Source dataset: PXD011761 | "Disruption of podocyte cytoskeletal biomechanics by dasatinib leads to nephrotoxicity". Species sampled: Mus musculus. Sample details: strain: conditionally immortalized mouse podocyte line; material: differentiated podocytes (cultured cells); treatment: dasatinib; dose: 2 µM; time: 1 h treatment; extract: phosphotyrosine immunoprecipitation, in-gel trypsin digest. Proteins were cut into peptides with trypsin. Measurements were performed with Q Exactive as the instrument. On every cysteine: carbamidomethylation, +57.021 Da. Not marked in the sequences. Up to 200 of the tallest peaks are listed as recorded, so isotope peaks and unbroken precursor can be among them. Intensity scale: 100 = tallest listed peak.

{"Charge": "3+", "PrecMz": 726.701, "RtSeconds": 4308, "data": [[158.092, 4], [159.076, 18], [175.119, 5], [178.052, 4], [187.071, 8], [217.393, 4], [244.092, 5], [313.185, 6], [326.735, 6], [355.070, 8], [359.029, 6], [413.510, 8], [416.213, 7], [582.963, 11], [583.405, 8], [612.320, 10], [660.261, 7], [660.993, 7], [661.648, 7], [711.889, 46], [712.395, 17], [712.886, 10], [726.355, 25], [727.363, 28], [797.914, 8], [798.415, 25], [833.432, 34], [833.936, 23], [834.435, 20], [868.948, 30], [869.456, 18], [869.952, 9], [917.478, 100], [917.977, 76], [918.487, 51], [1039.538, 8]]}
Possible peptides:
1. GEGTPAAGDGLGRPLGPTPSQSR (strong)
Modifications: none | Calculated monoisotopic mass: 2177.0825 Da | Intensity explained: 72% | Cleavages seen: 9 of 22 | Source protein: Solute carrier family 12 member 2 (Slc12a2, P55012) | Position in protein: 55-77 | Taxon: Mus musculus | Precursor neutral mass: 2177.081 Da
What each peak is:
ion	m/z
y1	175.119
y10	1039.538
y14(2+)	711.889
y16(2+)	797.914
y17(2+)	833.432
y18(2+)	868.948
y19(2+)	917.478
b2	187.071
b3	244.092
y1-17	158.092
a2	159.076
y14(2+) 13C	712.395
y17(2+) 13C	833.936
y17(2+) 13C2	834.435
y18(2+) 13C	869.456
y18(2+) 13C2	869.952
y19(2+) 13C	917.977
y19(2+) 13C2	918.487